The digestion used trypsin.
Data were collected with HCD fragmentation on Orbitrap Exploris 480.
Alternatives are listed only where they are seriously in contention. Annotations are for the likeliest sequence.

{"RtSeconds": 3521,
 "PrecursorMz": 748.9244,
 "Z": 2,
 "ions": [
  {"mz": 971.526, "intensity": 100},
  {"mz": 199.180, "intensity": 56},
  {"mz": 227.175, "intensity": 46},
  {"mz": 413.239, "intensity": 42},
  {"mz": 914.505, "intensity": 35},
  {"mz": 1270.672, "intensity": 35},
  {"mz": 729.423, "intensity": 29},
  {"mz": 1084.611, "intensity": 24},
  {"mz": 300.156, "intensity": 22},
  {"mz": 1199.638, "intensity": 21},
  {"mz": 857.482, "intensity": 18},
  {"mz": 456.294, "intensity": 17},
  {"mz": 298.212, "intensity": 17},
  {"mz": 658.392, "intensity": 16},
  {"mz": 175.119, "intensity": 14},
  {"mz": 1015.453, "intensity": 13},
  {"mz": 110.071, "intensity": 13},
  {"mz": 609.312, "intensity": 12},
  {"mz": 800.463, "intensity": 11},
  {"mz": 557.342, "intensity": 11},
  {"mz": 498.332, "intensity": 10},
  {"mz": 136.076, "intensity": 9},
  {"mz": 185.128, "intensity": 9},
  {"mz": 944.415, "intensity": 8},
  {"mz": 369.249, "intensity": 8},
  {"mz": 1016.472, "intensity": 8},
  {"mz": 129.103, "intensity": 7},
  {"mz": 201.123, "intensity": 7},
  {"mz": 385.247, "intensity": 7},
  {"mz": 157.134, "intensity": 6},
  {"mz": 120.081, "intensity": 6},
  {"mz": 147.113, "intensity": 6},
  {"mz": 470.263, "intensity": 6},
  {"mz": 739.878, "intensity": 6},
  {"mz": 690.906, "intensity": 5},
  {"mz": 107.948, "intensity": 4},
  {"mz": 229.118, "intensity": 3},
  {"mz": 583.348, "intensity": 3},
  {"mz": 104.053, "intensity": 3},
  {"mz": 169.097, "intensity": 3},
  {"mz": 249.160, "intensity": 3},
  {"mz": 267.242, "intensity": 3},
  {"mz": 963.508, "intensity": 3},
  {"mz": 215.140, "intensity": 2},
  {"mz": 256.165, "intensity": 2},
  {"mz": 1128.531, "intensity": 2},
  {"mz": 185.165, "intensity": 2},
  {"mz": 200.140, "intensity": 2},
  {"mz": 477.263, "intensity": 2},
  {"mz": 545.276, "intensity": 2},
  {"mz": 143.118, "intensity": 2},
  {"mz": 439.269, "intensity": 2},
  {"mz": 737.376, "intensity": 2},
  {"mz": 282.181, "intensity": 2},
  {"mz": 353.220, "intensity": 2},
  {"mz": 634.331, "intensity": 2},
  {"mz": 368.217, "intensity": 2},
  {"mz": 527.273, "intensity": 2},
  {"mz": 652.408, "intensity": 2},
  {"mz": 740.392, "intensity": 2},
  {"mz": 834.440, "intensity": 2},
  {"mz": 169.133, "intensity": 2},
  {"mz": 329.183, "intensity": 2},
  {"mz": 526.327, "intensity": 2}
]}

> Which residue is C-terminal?
It is arginine (R).

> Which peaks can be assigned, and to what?
175.119 -> y1 +R, 456.294 -> y4 +PLA, 557.342 -> y5 +T, 658.392 -> y6 +T, 729.423 -> y7 +A, 800.463 -> y8 +A, 857.482 -> y9 +G, 914.505 -> y10 +G, 971.526 -> y11 +G, 1084.611 -> y12 +L, 1199.638 -> y13 +D, 1270.672 -> y14 +A, 227.175 -> b2 +LI, 298.212 -> b3 +A, 413.239 -> b4 +D, 526.327 -> b5 +L, 583.348 -> b6 +G, 439.269 -> y4-17, 477.263 -> y11-18(2+), 199.180 -> a2, 385.247 -> a4, 498.332 -> a5, 157.134 -> int IA-28, 185.128 -> int IA, 201.123 -> int DL-28, 229.118 -> int DL, 282.181 -> int PLA, 300.156 -> int IAD

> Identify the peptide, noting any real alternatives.
* LIADLGGGAATTPLAR - almost certain

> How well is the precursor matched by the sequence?
Calculation gives m/z 748.9252, hence an error of -1.1 ppm.